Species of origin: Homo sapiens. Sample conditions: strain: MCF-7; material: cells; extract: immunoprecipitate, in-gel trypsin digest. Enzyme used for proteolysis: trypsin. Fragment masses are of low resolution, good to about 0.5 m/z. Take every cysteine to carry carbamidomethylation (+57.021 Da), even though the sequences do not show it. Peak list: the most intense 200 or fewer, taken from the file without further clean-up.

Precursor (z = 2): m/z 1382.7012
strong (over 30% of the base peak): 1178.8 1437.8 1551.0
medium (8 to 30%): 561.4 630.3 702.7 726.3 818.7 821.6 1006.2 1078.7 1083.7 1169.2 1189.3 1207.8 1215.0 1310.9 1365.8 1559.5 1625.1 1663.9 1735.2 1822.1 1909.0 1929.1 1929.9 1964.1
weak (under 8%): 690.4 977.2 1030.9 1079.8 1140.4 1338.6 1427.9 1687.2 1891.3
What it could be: {"QITASELLSSAIITEEM[+15.9949]LQDLETGR": "90%"}
Modifications: oxidation on M17; Chemical formula: C116H198N30O45S; Calculated monoisotopic mass: 2763.3848 Da; Explained intensity: 63%; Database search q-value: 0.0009; Protein's organism: Homo sapiens; Measured neutral mass: 2763.388 Da; Residues the ladder does not order: Q1-E6, T14-E15, M17-L18, D20-R25
Labelled peaks: [(1437.8, "y12"), (1551.0, "y13"), (818.7, "y7"), (1735.2, "y15"), (1215.0, "b12"), (630.3, "b6"), (1207.8, "y10"), (1909.0, "y17"), (1929.1, "b18-H2O"), (1078.7, "y9"), (1822.1, "y16"), (1663.9, "y14"), (1083.7, "b11-H2O"), (1310.9, "b13-NH3"), (1079.8, "y9 iso1"), (1891.3, "y17-H2O"), (1687.2, "b16"), (690.4, "y6"), (1030.9, "b10")]